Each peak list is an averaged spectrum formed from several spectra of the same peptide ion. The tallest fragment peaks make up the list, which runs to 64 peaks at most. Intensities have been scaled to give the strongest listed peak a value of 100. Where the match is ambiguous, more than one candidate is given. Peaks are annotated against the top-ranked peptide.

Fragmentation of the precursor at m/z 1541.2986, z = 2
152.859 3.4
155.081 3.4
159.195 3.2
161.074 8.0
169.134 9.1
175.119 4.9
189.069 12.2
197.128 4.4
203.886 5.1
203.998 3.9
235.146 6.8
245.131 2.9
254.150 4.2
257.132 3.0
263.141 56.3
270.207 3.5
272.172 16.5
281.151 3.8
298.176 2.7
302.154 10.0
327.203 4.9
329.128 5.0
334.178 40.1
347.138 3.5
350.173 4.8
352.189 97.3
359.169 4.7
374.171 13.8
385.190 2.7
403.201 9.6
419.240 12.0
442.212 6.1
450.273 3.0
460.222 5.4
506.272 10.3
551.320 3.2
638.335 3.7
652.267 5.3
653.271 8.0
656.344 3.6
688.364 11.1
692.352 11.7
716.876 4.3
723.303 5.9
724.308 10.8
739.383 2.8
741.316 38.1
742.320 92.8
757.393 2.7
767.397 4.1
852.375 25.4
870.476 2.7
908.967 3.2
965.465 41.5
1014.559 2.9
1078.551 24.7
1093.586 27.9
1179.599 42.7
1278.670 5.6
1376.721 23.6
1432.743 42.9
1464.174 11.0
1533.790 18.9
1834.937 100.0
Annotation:
* 175.119 = y1
* 254.150 = internal-GPV
* 272.172 = y2
* 298.176 = internal-PVT
* 419.240 = y3
* 506.272 = y4
* 692.352 = y5
* 767.397 = y13^2+
* 852.375 = y6
* 965.465 = y7
* 1078.551 = y8
* 1179.599 = y9
* 1278.670 = y10
* 1432.743 = y12
* 1533.790 = y13
Plausible peptides:
  YAQSLTDKPVKGM(+15.99)LTGPVTILC(+57.02)WSFPR - 90%
Modified residues: oxidation on M13 and carbamidomethylation on C22
Formula: C140H221N35O39S2
Monoisotopic mass: 3080.5827 Da

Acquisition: The specimen is from Escherichia coli. For these spectra the fragmentation method was HCD.